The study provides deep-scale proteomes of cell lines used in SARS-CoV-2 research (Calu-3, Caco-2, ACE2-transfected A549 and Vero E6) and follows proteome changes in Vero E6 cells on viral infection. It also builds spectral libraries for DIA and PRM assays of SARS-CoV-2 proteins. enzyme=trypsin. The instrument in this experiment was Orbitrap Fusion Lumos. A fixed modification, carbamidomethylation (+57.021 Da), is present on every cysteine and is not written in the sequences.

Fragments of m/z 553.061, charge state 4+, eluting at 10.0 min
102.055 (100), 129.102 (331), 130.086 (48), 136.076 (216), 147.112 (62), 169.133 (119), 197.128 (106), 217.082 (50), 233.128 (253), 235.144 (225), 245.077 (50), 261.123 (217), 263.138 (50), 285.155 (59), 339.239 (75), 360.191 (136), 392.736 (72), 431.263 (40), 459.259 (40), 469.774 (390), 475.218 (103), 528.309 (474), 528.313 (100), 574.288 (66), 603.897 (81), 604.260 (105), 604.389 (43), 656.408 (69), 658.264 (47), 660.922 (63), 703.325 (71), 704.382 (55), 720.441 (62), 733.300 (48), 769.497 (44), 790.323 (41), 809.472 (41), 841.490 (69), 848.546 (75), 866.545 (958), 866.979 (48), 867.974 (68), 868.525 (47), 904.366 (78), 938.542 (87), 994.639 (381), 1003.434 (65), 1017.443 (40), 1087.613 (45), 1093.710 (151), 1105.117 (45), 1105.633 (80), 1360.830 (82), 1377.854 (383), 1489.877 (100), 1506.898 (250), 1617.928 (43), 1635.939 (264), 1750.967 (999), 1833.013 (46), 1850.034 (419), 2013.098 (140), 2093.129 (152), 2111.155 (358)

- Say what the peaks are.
  147.112 -> y1 +K | 431.263 -> y4 +NGI | 528.313 -> y5 +P | 656.408 -> y6 +K | 769.497 -> y7 +L | 866.545 -> y8 +P | 994.639 -> y9 +K | 1093.710 -> y10 +V | 603.897 -> y11 2+ +L | 660.922 -> y12 2+ +N | 1377.854 -> y13 +G | 1506.898 -> y14 +E | 1635.939 -> y15 +E | 1750.967 -> y16 +D | 1850.034 -> y17 +V | 2013.098 -> y18 +Y | 197.128 -> b2 +VP | 360.191 -> b3 +Y | 459.259 -> b4 +V | 574.288 -> b5 +D | 703.325 -> b6 +E | 1003.434 -> b9 +EGN | 129.102 -> y1-H2O | 130.086 -> y1-NH3 | 1360.830 -> y13-NH3 | 1489.877 -> y14-NH3 | 1617.928 -> y15-H2O | 809.472 -> y15-H2O 2+ | 866.979 -> y16-H2O 2+ | 1833.013 -> y17-NH3 | 2093.129 -> y19-NH3 | 169.133 -> a2 | 1105.117 -> parent 2+ | 217.082 -> internal-DE-CO | 233.128 -> internal-PY-CO | 235.144 -> internal-YV-CO | 245.077 -> internal-DE | 261.123 -> internal-PY | 263.138 -> internal-YV | 285.155 -> internal-GNL | 339.239 -> internal-KPL | 475.218 -> internal-PYVD | 604.260 -> internal-PYVDE | 733.300 -> internal-PYVDEE | 102.055 -> Imm-E | 136.076 -> Imm-Y

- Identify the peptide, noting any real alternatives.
  VPYVDEEGNLVKPLKPNGIK [secure, 99%]

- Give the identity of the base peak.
  Ion: y16. m/z: 1750.967. Corresponds to the last 16 residues (DEEGNLVKPLKPNGIK), charge 1+.

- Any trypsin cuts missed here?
  None.

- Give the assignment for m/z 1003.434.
  Peak m/z 1003.434 -> b9: the first 9 residues (VPYVDEEGN), charge 1+.

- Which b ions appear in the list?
  b2, b3, b4, b5, b6 and b9.